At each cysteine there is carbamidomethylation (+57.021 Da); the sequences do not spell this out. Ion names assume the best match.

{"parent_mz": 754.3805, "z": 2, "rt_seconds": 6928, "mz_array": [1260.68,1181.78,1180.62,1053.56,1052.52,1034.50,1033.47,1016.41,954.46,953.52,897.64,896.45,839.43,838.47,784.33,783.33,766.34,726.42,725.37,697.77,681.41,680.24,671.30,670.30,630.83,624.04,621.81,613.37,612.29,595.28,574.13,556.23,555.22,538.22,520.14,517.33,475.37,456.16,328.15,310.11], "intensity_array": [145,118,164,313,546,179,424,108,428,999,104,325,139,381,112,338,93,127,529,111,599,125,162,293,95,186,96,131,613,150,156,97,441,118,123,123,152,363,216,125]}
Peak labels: 953.52 b(8) | 612.29 b(5) | 1052.52 b(9) | 725.37 b(6) | 555.22 y(5) | 954.46 b(8) iso1 | 1033.47 y(9) | 838.47 b(7) | 456.16 y(4) | 783.33 y(7) | 896.45 y(8) | 1053.56 b(9) iso1 | 670.30 y(6) | 328.15 b(3) | 624.04 b(11)^2+ | 1180.62 y(10) | 671.30 y(6) iso1 | 475.37 b(4) | 595.28 b(10)^2+ or b(5)-NH3 | 839.43 b(7) iso1 | 613.37 b(5) iso1 | 726.42 b(6) iso1 | 310.11 b(3)-H2O | 517.33 y(9)^2+ | 1181.78 y(10) iso1 | 538.22 y(5)-NH3 | 784.33 y(7) iso1 | 697.77 y(12)^2+ | 1016.41 y(9)-NH3 | 897.64 y(8) iso1 | 556.23 y(5) iso1 | 766.34 y(7)-NH3
Assignment: (+42.01)-ATLFHLIDVHGNE
Confidence: 0.99
Mods: acetylation on the N-terminus
Formula: C68H102N18O21
Monoisotopic mass: 1506.7467 Da
Error: -0.2 ppm
Explained intensity: 85%
Bond coverage: 9 of 12
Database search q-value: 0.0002
Protein match: Protein slt1 (slt1, O13791)
Residues: 2-14
Protein's organism: Schizosaccharomyces pombe
Residues the ladder does not order: T2-L3, H10-G11, N12-E13

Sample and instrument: The origin of the sample is Schizosaccharomyces pombe OY26. Experimental condition: strain: oy26; material: whole cell lysate; extract: in-gel digest with GluC. The proteins were cleaved with Glu-C. The mass spectrometer used was LTQ Orbitrap Elite, with CID as the fragmentation method. Fragment masses are of low resolution, good to about 0.5 m/z.